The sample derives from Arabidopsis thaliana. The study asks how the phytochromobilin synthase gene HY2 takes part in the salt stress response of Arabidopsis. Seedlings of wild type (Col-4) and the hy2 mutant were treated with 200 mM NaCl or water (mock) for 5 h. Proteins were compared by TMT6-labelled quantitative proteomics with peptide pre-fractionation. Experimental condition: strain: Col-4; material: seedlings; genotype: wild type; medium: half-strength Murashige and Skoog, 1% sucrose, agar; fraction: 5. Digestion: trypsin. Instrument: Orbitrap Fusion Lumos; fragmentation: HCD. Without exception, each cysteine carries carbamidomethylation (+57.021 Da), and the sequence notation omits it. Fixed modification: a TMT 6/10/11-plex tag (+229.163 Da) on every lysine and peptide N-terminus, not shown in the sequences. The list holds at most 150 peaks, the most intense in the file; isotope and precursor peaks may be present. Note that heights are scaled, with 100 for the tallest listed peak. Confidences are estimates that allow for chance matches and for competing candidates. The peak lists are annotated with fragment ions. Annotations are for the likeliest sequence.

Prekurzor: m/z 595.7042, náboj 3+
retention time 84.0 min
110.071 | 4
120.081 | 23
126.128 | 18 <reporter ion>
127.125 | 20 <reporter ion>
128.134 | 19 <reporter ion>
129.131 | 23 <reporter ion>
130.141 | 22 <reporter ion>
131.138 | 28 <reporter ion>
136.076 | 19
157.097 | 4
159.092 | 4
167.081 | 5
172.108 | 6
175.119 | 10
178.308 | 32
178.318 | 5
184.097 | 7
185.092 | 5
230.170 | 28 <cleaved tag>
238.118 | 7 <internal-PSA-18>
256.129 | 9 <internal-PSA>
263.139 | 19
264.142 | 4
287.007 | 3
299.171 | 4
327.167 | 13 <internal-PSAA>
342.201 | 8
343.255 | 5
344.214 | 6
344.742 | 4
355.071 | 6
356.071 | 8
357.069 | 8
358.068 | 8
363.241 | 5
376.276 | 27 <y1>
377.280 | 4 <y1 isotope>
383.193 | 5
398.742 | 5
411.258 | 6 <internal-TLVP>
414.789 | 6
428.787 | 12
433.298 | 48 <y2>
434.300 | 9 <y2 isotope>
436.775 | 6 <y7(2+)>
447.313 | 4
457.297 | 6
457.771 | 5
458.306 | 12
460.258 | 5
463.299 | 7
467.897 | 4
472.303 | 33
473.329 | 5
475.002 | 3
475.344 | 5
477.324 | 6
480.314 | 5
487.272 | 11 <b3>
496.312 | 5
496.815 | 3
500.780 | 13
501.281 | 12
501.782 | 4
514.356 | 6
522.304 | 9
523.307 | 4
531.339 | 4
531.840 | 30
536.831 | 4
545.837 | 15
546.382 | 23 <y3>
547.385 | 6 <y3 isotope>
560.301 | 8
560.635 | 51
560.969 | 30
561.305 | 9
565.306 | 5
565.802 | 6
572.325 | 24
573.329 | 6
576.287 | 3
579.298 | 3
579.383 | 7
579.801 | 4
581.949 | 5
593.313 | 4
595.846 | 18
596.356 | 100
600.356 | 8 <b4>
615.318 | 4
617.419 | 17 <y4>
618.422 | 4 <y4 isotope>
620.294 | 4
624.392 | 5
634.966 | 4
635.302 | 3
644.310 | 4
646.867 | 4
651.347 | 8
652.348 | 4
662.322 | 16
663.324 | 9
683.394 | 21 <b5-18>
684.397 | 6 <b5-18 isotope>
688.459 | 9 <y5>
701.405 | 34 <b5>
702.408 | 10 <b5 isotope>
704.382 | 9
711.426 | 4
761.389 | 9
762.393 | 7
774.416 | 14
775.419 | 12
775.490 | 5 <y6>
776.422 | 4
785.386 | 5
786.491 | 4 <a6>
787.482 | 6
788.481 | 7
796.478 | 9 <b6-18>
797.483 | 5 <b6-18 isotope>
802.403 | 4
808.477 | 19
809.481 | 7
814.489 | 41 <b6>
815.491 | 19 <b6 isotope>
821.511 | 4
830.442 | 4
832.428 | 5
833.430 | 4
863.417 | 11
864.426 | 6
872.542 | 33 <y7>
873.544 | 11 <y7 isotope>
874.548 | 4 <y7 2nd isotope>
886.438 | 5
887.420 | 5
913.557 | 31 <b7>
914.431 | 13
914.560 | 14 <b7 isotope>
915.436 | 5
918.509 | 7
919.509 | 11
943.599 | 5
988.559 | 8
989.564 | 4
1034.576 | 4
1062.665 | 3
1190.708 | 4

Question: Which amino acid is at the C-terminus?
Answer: K, that is, lysine.

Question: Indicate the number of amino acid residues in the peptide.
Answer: Its length is 14 residues.

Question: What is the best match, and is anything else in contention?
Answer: AADLTLVPSAAIGK - 99%

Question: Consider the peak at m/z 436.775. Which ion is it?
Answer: The annotation at m/z 436.775 is y7(2+), which stands for the last 7 residues (PSAAIGK), charge 2+.

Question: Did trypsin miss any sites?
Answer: Missed cleavages: none.